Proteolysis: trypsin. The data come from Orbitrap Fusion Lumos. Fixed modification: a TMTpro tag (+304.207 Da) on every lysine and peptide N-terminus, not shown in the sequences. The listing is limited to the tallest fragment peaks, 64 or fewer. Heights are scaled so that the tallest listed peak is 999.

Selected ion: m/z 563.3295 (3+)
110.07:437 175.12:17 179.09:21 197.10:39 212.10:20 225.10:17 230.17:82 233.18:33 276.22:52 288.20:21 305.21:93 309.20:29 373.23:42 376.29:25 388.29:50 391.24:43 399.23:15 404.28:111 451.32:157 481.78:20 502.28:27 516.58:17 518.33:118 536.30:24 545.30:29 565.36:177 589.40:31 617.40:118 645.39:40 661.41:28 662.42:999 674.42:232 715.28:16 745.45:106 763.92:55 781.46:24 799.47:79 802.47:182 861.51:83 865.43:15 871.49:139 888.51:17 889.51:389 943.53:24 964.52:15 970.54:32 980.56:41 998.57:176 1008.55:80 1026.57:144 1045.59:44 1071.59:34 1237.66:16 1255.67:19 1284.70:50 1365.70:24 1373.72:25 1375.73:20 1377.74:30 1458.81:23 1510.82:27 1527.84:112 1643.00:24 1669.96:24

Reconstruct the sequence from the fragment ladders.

Precursor record: m/z 563.3295 | charge 3+ | neutral mass 1686.967 Da.

Here is the y series, read from the C-terminus and starting from water plus a proton (19.018):
y1 451.32: +432.30 = K(+304.21)
y2 565.36: +114.04 = N
y3 662.42: +97.06 = P
y4 799.47: +137.05 = H
y6 943.53: +144.06 = maybe G + S; order not shown
y? 1071.59: +128.06 = maybe Q, or A + G; order not shown
y? 1284.70: +213.11 = maybe G + R, or N + V; order not shown
From the final y ion to the whole peptide (MH+): 403.27 = V with the terminal +304.21

From the N-terminus, the b series, with one proton (1.007) as its origin:
b1 404.28: +403.27 = V with the terminal +304.21
b2 518.33: +114.05 = N
b3 617.40: +99.07 = V
b4 674.42: +57.02 = G
b5 745.45: +71.03 = A
b6 802.47: +57.02 = G
b7 889.51: +87.04 = S
b8 1026.57: +137.06 = H
b10 1237.66: +211.09 = maybe N + P; order not shown
Remainder from the last b ion to MH+ minus water: 432.30 = K(+304.21)

The sequence assigned to this spectrum is VNVGAGSHPNK, and its computed mass is 1686.966 Da.

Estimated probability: 0.99
Ions assigned: 110.07 = immonium H, 197.10 = internal-SH-28, 212.10 = internal-PN, 225.10 = internal-SH, 305.21 = intact tag, 376.29 = a1, 404.28 = b1, 451.32 = y1, 518.33 = b2, 536.30 = y8^2, 565.36 = y2, 589.40 = a3, 617.40 = b3, 645.39 = y3-17, 662.42 = y3, 674.42 = b4, 745.45 = b5, 781.46 = y4-18, 799.47 = y4, 802.47 = b6, 861.51 = a7, 871.49 = b7-18, 889.51 = b7, 943.53 = y6, 998.57 = a8, 1008.55 = b8-18, 1026.57 = b8, 1071.59 = y8, 1237.66 = b10, 1284.70 = y10